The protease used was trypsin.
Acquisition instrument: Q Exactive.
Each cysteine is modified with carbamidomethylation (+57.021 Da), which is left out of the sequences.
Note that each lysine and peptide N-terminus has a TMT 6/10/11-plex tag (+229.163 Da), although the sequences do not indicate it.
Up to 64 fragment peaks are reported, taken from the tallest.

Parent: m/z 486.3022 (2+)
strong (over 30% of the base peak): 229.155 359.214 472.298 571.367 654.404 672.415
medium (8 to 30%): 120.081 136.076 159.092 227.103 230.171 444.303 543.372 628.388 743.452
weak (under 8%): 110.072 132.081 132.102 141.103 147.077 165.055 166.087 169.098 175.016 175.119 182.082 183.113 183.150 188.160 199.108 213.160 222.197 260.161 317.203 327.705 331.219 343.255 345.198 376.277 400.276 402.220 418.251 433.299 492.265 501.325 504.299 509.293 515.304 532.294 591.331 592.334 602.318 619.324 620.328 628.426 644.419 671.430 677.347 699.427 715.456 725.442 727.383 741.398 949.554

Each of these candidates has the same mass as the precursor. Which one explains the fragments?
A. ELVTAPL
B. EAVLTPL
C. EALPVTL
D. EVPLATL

A

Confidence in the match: firm
Peak annotations: {"y2": 229.155, "b2": 472.298, "b3": 571.367, "b4": 672.415, "b4-H2O": 654.404, "b1": 359.214, "whole tag": 230.171, "b5": 743.452, "a2": 444.303, "a3": 543.372, "a1": 331.219, "a4": 644.419, "b5-H2O": 725.442, "a5": 715.456, "internal AP-CO": 141.103, "internal AP": 169.098, "y1": 132.102, "internal LV": 213.160}